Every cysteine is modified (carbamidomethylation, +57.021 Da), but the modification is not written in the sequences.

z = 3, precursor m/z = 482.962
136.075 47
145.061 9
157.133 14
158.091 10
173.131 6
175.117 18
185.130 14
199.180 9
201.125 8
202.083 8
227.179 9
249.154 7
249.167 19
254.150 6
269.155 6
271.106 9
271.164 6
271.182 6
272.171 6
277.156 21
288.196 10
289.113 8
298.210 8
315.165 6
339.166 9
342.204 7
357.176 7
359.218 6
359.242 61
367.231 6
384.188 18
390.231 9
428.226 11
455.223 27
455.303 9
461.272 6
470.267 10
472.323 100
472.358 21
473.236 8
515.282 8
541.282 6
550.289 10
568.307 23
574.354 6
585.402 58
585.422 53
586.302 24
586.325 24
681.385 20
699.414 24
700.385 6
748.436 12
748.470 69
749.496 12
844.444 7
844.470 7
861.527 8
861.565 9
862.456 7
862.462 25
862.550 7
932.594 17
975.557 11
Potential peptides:
1. LSGGSLALYLLALR	very high
Theoretical neutral mass: 1445.8606 Da | Share of listed intensity explained: 63% | Protein: Transcobalamin-2 (Tcn2, O88968) | Position in protein: 100-113 | Taxon: Mus musculus | Neutral mass: 1445.864 Da | Residues whose order the peaks leave open: L1-S2, S5-L6, A12-L13
Fragment ions:
imm. Y 136.075
internal SG 145.061
internal LA-CO 157.133
y1-NH3 158.091
a2 173.131
y1 175.117
internal LA 185.130
b2 201.125
internal SGG 202.083
internal LY 277.156
internal SGGS 289.113
internal LAL 298.210
b4 315.165
y3 359.242
b5-H2O 384.188
y4-NH3 455.303
y4 472.323
b6 515.282
b7-H2O 568.307
y5 585.402
b7 586.325
b8-H2O 681.385
b8 699.414
y6 748.470
b9-H2O 844.444
y7 861.565
b9 862.462
y8 932.594
b10 975.557

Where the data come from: The sample derives from Mus musculus. Mouse urinary proteins analysed by semiquantitative LC-MS/MS on a TripleTOF 5600. The sample: material: urine. Proteolysis: trypsin. Mass spectrometer: TripleTOF 5600.